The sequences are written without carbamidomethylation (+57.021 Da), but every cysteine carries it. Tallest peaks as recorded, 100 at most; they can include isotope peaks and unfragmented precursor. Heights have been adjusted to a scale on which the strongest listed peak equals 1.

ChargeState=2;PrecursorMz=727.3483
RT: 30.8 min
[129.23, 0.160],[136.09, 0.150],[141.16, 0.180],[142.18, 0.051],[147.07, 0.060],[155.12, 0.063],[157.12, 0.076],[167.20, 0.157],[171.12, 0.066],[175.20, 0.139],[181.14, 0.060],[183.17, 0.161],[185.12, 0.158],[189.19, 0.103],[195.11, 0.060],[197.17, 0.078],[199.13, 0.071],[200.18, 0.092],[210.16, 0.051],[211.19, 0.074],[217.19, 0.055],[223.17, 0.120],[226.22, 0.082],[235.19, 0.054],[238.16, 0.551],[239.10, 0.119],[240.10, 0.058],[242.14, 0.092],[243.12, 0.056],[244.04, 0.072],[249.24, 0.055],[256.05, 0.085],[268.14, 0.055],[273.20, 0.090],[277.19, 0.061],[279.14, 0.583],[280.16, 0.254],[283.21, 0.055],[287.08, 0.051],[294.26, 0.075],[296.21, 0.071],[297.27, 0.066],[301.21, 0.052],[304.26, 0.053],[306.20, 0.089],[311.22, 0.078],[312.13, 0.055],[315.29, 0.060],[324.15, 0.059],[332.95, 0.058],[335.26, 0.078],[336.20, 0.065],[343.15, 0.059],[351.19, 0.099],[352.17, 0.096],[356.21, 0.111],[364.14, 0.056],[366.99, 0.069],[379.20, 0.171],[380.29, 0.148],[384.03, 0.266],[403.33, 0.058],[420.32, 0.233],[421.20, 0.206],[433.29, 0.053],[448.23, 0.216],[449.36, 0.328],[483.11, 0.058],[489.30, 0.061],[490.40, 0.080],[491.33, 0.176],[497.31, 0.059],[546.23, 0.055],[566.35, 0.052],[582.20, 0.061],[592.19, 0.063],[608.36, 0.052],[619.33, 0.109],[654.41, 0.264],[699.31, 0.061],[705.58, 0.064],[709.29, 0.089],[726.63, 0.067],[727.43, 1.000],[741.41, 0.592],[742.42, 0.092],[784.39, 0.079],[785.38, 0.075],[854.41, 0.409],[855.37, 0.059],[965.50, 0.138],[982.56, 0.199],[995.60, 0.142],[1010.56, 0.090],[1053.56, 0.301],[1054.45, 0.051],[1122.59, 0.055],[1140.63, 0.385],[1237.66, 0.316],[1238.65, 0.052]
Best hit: SEPSAQLSYASTGR
ID confidence: 99%
Modifications: none
Mass error: -1.7 ppm
Bond coverage: 10 of 13
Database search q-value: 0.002
Taxon: Homo sapiens
Cleavage: one end was not made by the enzyme
Interpreted peaks: imm. Y 136.09; y1-H2O 157.12; y1 175.20; a2 189.19; b2-H2O 199.13; b2 217.19; b3-H2O 296.21; y4 420.32; y5 491.33; y12(2+) 619.33; y6 654.41; y7 741.41; y7 iso1 742.42; y8 854.41; y8 iso1 855.37; y9-NH3 965.50; y9 982.56; y10 1053.56; y10 iso1 1054.45; y11-H2O 1122.59; y11 1140.63; y12 1237.66; y12 iso1 1238.65

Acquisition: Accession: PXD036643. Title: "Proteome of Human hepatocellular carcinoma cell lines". The analysed material came from Homo sapiens. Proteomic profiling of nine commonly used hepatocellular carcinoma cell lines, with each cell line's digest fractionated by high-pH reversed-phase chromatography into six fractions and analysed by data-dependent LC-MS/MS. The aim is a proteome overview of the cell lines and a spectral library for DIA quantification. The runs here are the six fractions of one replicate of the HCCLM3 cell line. Sample conditions: run type: fraction series; strain: HCCLM3; material: cultured cells; health: hepatocellular carcinoma; medium: DMEM with 10% fetal bovine serum; extract: whole-cell lysate tryptic peptides, high-pH reversed-phase fractionated; fraction: 3. The digesting enzyme was trypsin. Instrument = Q Exactive HF; fragmentation = HCD. Fragment m/z values are accurate only to about 0.5.